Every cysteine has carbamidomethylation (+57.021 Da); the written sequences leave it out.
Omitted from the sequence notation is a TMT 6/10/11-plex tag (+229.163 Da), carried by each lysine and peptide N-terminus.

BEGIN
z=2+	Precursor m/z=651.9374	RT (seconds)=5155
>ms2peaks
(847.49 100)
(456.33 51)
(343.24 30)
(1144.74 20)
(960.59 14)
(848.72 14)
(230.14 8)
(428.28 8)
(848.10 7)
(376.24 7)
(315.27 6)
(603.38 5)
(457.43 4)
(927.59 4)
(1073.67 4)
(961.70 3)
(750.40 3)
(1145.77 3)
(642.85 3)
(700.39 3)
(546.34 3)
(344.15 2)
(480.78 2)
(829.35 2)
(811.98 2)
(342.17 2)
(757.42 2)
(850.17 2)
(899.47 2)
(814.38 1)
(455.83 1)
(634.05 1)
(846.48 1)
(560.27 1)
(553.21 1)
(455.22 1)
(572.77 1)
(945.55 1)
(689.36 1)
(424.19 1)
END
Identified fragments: 315.27 a(1) | 343.24 b(1) | 376.24 y(1) | 428.28 a(2) | 456.33 b(2) | 457.43 b(2) iso1 | 480.78 y(7)++ | 546.34 y(3) | 603.38 y(4) | 642.85 precursor-H2O++ | 700.39 b(4) | 750.40 y(5) | 757.42 b(5) | 847.49 y(6) | 927.59 b(7) | 960.59 y(7) | 961.70 y(7) iso1
Top hit: LIPFGGIK - very strong
Mods: only the fixed ones
Share of listed intensity explained: 75%
Bonds covered: 6 of 7
Protein's organism: Escherichia coli
Precursor neutral mass: 1301.860 Da
Cleavage: one end was not made by the enzyme
Order not fixed by the main ion series: G6-I7

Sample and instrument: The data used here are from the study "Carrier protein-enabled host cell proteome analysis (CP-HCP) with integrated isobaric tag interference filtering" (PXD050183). Organism(s): Escherichia coli. Recorded for this sample: strain: DH5-alpha; material: cell lysate digest; medium: LB broth. The proteins underwent trypsin digestion. Spectra were acquired by CID fragmentation; the instrument was Orbitrap Fusion. The fragment scans are low resolution (about ±0.5 m/z).